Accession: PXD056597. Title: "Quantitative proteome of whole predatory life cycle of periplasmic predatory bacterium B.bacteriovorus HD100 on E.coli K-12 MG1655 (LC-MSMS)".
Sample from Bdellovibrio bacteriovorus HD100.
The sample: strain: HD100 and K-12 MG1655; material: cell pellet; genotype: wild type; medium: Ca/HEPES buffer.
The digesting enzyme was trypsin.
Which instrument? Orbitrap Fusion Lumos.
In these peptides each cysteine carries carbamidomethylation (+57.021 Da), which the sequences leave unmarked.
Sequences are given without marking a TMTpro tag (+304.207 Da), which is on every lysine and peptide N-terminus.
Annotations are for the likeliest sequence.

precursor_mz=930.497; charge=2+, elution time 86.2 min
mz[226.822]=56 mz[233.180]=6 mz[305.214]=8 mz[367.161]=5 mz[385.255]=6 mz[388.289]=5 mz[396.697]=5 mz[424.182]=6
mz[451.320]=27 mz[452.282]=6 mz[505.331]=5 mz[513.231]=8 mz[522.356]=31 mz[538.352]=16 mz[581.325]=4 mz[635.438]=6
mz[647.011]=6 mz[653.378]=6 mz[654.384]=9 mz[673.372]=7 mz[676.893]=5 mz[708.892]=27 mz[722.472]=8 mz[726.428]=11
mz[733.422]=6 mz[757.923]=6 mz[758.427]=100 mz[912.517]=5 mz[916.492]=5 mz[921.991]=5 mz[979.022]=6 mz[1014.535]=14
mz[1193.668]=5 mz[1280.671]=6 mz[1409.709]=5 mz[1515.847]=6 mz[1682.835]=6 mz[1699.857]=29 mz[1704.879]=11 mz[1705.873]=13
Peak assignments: y3 at 385.26, y6 at 758.43, y8 at 916.49, b1 at 452.28, b2 at 581.33, precursor-NH3^2 at 921.99, whole tag at 305.21
Assignment: FEYTVGTMIELPR
Match probability: 90%
Modifications: only the fixed ones
Formula: C79[13C]7H135N17[15N]2O24S
Calculated monoisotopic mass: 1858.9824 Da
Cleavages seen: 5 of 12
Measured neutral mass: 1858.979 Da